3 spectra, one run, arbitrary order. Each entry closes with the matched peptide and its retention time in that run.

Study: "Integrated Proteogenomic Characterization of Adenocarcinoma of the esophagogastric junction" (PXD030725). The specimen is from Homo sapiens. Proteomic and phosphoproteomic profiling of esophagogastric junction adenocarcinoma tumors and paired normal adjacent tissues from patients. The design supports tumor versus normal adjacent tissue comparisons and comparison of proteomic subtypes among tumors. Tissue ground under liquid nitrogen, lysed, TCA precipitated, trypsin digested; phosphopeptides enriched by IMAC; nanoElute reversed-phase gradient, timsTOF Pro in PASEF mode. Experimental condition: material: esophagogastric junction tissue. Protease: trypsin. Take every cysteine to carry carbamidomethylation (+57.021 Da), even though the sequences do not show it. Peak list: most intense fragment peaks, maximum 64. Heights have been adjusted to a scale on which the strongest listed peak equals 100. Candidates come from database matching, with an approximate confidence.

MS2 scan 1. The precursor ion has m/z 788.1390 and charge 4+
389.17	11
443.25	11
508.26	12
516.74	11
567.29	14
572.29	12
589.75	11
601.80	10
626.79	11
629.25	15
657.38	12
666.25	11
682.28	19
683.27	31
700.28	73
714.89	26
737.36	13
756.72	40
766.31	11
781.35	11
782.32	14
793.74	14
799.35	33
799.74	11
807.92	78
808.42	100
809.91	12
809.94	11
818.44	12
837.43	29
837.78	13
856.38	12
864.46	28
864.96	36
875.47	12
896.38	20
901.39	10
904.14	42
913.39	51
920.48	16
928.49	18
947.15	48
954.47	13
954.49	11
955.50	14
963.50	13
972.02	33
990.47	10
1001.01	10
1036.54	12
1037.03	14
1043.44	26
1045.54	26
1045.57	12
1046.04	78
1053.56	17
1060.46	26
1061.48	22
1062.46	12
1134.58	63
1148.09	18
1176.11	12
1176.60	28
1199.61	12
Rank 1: QENQEAVGGFFSQIGELYVVHHLWAYK - high
Annotation:
| m/z | ion |
|---|---|
| 508.26 | int. HLWA |
| 567.29 | y4 |
| 629.25 | b5 |
| 682.28 | b6-H2O |
| 683.27 | b6-NH3 |
| 700.28 | b6 |
| 714.89 | y11^2+ |
| 781.35 | b7-H2O |
| 782.32 | b7-NH3 |
| 799.35 | b7 |
| 807.92 | y13^2+ |
| 808.42 | y13^2+ isotope |
| 856.38 | b8 |
| 864.46 | y14^2+ |
| 864.96 | y14^2+ isotope |
| 896.38 | b9-NH3 |
| 913.39 | b9 |
| 928.49 | y15^2+ |
| 954.49 | y7 |
| 963.50 | y16-NH3^2+ |
| 972.02 | y16^2+ |
| 1036.54 | y8-NH3 |
| 1037.03 | y17-NH3^2+ |
| 1043.44 | b10-NH3 |
| 1045.54 | y17^2+ |
| 1053.56 | y8 |
| 1060.46 | b10 |
| 1176.11 | y20^2+ |
| 1176.60 | y20^2+ isotope |
Eluted at 81.7 min

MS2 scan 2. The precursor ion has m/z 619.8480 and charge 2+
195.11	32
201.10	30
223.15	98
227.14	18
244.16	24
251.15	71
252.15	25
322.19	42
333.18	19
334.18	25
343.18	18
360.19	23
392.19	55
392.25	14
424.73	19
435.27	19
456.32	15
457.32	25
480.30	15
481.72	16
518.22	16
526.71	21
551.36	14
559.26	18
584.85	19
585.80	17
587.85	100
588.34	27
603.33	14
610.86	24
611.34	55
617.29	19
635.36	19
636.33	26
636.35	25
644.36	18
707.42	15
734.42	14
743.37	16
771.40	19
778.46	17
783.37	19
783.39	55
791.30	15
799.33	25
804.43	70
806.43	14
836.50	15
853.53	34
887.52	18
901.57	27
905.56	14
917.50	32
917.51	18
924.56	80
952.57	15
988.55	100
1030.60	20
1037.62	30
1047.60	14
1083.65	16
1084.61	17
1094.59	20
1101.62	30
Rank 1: HLAISNM[Oxidation]PLVK - high
Annotation:
| m/z | ion |
|---|---|
| 223.15 | a2 |
| 251.15 | b2 |
| 322.19 | b3 |
| 392.19 | b7^2+ |
| 435.27 | b4 |
| 456.32 | y4 |
| 587.85 | parent-CH4SO^2+ |
| 611.34 | parent-NH3^2+ |
| 636.35 | b6 |
| 783.39 | b7 |
| 804.43 | y7 |
| 917.51 | y8 |
| 924.56 | y9-CH4SO |
| 988.55 | y9 |
| 1084.61 | y10-NH3 |
| 1101.62 | y10 |
Eluted at 27.2 min

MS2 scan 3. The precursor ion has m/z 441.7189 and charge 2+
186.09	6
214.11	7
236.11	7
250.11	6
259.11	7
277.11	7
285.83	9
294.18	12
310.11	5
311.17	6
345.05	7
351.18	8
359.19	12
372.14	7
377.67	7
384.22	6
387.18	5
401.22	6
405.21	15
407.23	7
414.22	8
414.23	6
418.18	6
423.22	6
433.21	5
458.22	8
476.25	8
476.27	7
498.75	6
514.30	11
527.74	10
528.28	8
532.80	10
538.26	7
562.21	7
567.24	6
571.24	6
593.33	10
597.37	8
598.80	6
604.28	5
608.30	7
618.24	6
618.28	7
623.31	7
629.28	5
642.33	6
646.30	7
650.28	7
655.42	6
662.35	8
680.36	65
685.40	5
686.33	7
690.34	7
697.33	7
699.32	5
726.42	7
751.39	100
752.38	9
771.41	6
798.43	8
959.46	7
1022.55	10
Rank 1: MASGLEFK - high
Annotation:
| m/z | ion |
|---|---|
| 294.18 | y2 |
| 405.21 | y3-H2O |
| 423.22 | y3 |
| 433.21 | parent-NH3^2+ |
| 593.33 | y5 |
| 662.35 | y6-H2O |
| 680.36 | y6 |
| 751.39 | y7 |
Eluted at 29.9 min